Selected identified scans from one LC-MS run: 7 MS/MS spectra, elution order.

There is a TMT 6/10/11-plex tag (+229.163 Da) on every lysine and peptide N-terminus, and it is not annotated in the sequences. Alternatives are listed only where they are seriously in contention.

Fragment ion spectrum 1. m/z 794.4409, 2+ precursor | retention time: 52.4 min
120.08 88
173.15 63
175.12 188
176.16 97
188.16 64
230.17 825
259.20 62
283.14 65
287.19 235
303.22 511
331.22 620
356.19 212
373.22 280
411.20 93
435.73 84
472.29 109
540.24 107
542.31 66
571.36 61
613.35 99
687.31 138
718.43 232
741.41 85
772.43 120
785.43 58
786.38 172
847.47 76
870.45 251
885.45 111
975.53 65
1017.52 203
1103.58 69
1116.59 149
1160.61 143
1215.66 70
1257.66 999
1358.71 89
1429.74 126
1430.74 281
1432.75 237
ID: TPGGAQEFVVPTR 0.99
Modified residues: only the fixed ones; Precursor error: +3.3 ppm; Matched intensity: 75%
Fragment matches:
m/z 1257.66: y12
m/z 230.17: whole tag
m/z 331.22: b1
m/z 303.22: a1
m/z 373.22: y3
m/z 870.45: b7
m/z 718.43: y6
m/z 356.19: y3-NH3
m/z 1017.52: b8
m/z 175.12: y1
m/z 1116.59: b9
m/z 1160.61: y11
m/z 472.29: y4
m/z 540.24: internal PGGAQE
m/z 613.35: b5
m/z 411.20: internal PGGAQ
m/z 120.08: Imm-F
m/z 741.41: b6
m/z 847.47: y7
m/z 1215.66: b10
m/z 1103.58: y10
m/z 542.31: b4
m/z 283.14: internal PGGA
m/z 975.53: y8
m/z 571.36: y5
m/z 785.43: precursor-H2O^2+

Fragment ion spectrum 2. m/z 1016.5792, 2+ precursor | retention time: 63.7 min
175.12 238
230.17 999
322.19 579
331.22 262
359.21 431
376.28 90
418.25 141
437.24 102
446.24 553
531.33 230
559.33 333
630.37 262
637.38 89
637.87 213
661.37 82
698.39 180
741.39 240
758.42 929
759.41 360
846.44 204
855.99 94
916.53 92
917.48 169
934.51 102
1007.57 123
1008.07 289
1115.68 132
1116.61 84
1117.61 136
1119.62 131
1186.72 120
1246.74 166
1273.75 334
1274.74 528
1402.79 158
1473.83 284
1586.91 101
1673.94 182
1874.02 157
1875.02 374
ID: ESIAESAKPPIEFR 0.99
Modified residues: only the fixed ones; Precursor error: +1.6 ppm; Matched intensity: 87%
Fragment matches:
m/z 230.17: whole tag
m/z 758.42: y6
m/z 322.19: y2
m/z 446.24: b2
m/z 1274.74: b8
m/z 359.21: b1
m/z 759.41: b5
m/z 1273.75: y9
m/z 559.33: b3
m/z 1008.07: precursor-NH3^2+
m/z 1473.83: y11
m/z 331.22: a1
m/z 630.37: b4
m/z 741.39: b5-H2O
m/z 175.12: y1
m/z 531.33: a3
m/z 637.87: b8^2+
m/z 846.44: b6
m/z 1673.94: y13
m/z 917.48: b7
m/z 1246.74: a8
m/z 1402.79: y10
m/z 418.25: a2
m/z 1115.68: y7
m/z 1007.57: precursor-H2O^2+
m/z 1186.72: y8
m/z 437.24: internal PPIE
m/z 1586.91: y12
m/z 855.99: b12^2+
m/z 637.38: y9^2+
m/z 661.37: y5

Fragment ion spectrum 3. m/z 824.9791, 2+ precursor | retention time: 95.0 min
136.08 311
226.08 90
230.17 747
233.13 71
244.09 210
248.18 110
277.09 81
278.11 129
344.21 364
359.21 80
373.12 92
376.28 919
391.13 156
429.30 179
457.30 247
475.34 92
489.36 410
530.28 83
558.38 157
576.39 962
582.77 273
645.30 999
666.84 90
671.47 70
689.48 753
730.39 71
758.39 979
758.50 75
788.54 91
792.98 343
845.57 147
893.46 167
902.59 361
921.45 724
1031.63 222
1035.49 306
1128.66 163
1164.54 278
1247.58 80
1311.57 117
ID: NLPSWSIM[Oxidation]VK 0.90
Modified residues: oxidation on M8; Precursor error: +0.8 ppm; Matched intensity: 28%
Fragment matches:
m/z 376.28: y1
m/z 230.17: whole tag
m/z 344.21: b1
m/z 792.98: precursor-CH4SO^2+
m/z 457.30: b2
m/z 429.30: a2
m/z 1128.66: y8-CH4SO
m/z 558.38: y3-CH4SO
m/z 475.34: y2
m/z 758.50: y5-CH4SO
m/z 671.47: y4-CH4SO

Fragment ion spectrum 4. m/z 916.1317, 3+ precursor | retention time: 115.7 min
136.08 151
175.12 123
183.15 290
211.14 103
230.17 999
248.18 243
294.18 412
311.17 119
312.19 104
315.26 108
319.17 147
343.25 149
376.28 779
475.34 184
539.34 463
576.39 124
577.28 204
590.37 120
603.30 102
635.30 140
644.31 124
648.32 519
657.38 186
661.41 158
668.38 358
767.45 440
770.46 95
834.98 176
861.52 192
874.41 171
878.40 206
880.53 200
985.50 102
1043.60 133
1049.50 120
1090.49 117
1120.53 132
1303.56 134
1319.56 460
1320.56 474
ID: M[Oxidation]LEEDSVHTLLIIEPFAEDSGR 0.90
Modified residues: oxidation on M1; Precursor error: -0.0 ppm; Matched intensity: 22%
Fragment matches:
m/z 230.17: whole tag
m/z 878.40: y8
m/z 319.17: y3
m/z 635.30: b9-H2O^2+
m/z 1120.53: y10
m/z 644.31: b9^2+
m/z 175.12: y1
m/z 1049.50: b7
m/z 985.50: b7-CH4SO

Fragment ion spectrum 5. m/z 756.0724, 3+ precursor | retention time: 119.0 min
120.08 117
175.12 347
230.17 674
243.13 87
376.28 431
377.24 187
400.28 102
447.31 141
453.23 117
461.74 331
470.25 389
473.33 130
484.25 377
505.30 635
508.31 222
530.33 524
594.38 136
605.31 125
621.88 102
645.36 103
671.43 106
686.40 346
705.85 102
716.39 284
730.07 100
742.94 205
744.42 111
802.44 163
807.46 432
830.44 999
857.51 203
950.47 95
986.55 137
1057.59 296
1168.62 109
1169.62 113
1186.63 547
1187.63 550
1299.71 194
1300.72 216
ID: FQPNNHIEAELVDILER 0.99
Modified residues: only the fixed ones; Precursor error: -0.1 ppm; Matched intensity: 68%
Fragment matches:
m/z 830.44: b5
m/z 230.17: whole tag
m/z 505.30: b2
m/z 1187.63: y10 13C
m/z 1186.63: y10
m/z 530.33: y4
m/z 484.25: b6^2+
m/z 175.12: y1
m/z 1057.59: y9
m/z 716.39: b4
m/z 1300.72: y11 13C
m/z 857.51: y7
m/z 1299.71: y11
m/z 377.24: b1
m/z 802.44: a5
m/z 986.55: y8
m/z 605.31: b8^2+
m/z 120.08: Imm-F
m/z 1169.62: y10-H2O 13C
m/z 744.42: y6
m/z 1168.62: y10-H2O
m/z 645.36: y5
m/z 950.47: b6-NH3
m/z 243.13: internal IE

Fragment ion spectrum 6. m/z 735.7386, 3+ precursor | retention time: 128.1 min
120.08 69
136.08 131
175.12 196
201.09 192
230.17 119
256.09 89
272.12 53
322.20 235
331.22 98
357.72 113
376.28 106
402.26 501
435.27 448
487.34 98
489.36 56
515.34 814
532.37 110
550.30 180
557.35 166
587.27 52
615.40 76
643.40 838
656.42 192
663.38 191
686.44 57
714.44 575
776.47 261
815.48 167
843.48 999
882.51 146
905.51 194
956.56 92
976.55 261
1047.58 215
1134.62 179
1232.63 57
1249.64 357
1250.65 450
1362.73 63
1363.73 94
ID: TAIQAEIDSAAELIDFIR 0.99
Modified residues: only the fixed ones; Precursor error: +2.2 ppm; Matched intensity: 85%
Fragment matches:
m/z 843.48: b6
m/z 643.40: b4
m/z 515.34: b3
m/z 714.44: b5
m/z 402.26: b2
m/z 1250.65: y11 13C
m/z 435.27: y3
m/z 1249.64: y11
m/z 776.47: y6
m/z 976.55: y8
m/z 1047.58: y9
m/z 175.12: y1
m/z 905.51: y7
m/z 201.09: internal AE
m/z 663.38: y5
m/z 550.30: y4
m/z 1134.62: y10
m/z 815.48: a6
m/z 230.17: whole tag
m/z 331.22: b1
m/z 487.34: a3
m/z 1363.73: y12 13C
m/z 956.56: b7
m/z 615.40: a4
m/z 120.08: Imm-F
m/z 1362.73: y12
m/z 686.44: a5
m/z 1232.63: y11-NH3
m/z 272.12: internal AAE

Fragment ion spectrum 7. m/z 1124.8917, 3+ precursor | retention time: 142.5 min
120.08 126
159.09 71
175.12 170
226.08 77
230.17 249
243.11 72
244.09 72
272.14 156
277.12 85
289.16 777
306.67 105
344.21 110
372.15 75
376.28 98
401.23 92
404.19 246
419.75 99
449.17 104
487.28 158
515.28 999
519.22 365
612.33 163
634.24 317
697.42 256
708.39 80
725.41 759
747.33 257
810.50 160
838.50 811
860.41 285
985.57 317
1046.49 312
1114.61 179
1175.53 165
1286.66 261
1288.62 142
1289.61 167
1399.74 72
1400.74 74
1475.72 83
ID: NGNPLLFEGDLQNEQSVLEWLIDDDNR 0.99
Modified residues: only the fixed ones; Precursor error: +1.8 ppm; Matched intensity: 96%
Fragment matches:
m/z 515.28: b3
m/z 838.50: b6
m/z 289.16: y2
m/z 725.41: b5
m/z 519.22: y4
m/z 985.57: b7
m/z 634.24: y5
m/z 1046.49: y8
m/z 860.41: y7
m/z 1286.66: b10
m/z 747.33: y6
m/z 697.42: a5
m/z 230.17: whole tag
m/z 404.19: y3
m/z 1114.61: b8
m/z 175.12: y1
m/z 1289.61: y10 13C
m/z 1175.53: y9
m/z 612.33: b4
m/z 810.50: a6
m/z 487.28: a3
m/z 272.14: y2-NH3
m/z 1288.62: y10
m/z 120.08: Imm-F
m/z 344.21: b1
m/z 449.17: internal FEGD
m/z 401.23: b2
m/z 277.12: internal FE
m/z 708.39: b5-NH3
m/z 226.08: internal NE-H2O
m/z 372.15: internal QNE
m/z 1400.74: b11 13C
m/z 1399.74: b11
m/z 244.09: internal NE
m/z 243.11: internal QN
m/z 159.09: Imm-W

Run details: Sample organism: Drosophila melanogaster. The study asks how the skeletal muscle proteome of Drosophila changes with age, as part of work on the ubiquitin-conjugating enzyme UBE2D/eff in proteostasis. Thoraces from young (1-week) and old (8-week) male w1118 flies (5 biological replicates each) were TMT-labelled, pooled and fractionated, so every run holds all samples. The sample: run type: fraction series; strain: w1118; material: thorax (skeletal muscle), male; mixed conditions: age 1 week and 8 weeks; fraction: 15. Proteolytic enzyme: trypsin. MS/MS on Orbitrap Fusion, fragmentation by HCD.